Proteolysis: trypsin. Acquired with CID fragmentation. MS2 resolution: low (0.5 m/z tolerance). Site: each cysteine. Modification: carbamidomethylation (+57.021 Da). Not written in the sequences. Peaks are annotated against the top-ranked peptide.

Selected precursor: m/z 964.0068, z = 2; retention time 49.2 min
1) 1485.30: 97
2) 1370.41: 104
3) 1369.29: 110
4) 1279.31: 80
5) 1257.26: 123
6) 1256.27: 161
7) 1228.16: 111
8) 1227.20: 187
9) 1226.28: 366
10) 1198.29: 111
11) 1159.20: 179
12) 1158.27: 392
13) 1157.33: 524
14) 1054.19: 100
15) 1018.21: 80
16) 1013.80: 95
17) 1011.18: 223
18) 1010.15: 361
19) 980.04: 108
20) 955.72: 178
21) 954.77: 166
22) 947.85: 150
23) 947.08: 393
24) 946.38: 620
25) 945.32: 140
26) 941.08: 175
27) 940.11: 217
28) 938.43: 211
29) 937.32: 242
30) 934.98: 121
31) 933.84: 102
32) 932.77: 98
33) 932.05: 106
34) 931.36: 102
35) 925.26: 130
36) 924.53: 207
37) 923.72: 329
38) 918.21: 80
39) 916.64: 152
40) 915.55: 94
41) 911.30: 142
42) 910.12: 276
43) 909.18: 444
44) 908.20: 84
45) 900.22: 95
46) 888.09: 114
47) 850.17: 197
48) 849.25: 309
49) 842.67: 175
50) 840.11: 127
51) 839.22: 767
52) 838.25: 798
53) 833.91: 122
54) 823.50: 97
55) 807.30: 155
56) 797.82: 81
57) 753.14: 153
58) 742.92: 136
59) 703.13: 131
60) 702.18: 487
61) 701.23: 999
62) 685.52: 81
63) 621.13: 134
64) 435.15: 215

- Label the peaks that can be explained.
  y6 701.23
y7 +H 838.25
y8 +A 909.18
y9 +T 1010.15
y10 +F 1157.33
y11 +V 1256.27
y12 +L 1369.29
y13^2 +D 742.92
y15^2 +TV 842.67
b9 1018.21
b11 +AH 1226.28
b7-17 753.14
b8-17 900.22
p-18^2 954.77
y6+i 702.18
y8+i 910.12
y9+i 1011.18
y10+i 1158.27
b11+i 1227.20
y11+i 1257.26
y12+i 1370.41

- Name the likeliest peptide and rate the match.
  - NQTVDLVFTAHPTQSIR (prob. 0.99)

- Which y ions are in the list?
  y6, y7, y8, y9, y10, y11, y12, y13 and y15.